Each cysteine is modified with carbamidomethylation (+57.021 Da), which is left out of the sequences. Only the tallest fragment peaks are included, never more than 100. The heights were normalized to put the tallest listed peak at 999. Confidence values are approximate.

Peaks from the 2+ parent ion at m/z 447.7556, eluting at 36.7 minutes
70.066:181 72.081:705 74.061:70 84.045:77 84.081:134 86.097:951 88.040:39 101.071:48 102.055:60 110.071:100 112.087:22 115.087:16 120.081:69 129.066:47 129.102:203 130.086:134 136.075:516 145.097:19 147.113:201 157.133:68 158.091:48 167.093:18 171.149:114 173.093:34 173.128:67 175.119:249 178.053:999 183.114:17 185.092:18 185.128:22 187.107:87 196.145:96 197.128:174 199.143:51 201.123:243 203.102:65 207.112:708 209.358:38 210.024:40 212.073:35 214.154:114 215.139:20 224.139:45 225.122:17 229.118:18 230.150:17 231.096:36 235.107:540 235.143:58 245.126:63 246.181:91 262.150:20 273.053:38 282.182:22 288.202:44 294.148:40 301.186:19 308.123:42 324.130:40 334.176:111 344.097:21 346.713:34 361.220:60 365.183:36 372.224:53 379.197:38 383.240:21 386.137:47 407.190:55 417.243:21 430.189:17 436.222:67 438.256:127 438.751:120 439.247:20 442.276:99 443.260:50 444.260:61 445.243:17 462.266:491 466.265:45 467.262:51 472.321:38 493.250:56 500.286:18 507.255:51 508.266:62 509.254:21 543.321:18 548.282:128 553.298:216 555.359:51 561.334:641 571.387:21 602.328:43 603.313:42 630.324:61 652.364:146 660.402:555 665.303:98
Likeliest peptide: AYVVTVSR (99%)
PTMs: none; Precursor error: -0.5 ppm; Bonds covered: 6 of 7; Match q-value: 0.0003; From protein: Transcription termination/antitermination protein NusA (nusA, A0A9R0P2C2); Position in protein: 161-168; Taxon: Amycolatopsis mediterranei; Stretches of unproven order: A1-Y2
Fragment ions: 207.112 = a2, 72.081 = imm. V, 561.334 = y5, 660.402 = y6, 235.107 = b2, 136.075 = imm. Y, 462.266 = y4, 175.119 = y1, 201.123 = VT internal, 438.751 = precursor-18^2+, 171.149 = VV-28 internal, 334.176 = b3, 187.107 = VS internal, 74.061 = imm. T, 173.128 = VT-28 internal, 245.126 = y2-17, 444.260 = y4-18, 361.220 = y3, 199.143 = VV internal, 158.091 = y1-17, 112.087 = imm. R-17, 262.150 = y2, 439.247 = precursor-17^2+, 543.321 = y5-18, 445.243 = y4-17, 183.114 = VT-18 internal

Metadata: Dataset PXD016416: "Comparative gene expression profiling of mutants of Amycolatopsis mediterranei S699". The biological material was derived from Amycolatopsis mediterranei S699. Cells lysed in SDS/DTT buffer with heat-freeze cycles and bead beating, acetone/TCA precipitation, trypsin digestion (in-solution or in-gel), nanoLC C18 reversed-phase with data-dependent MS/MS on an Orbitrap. Sample conditions: material: cells. The digesting enzyme was trypsin. The instrument in this experiment was Q Exactive.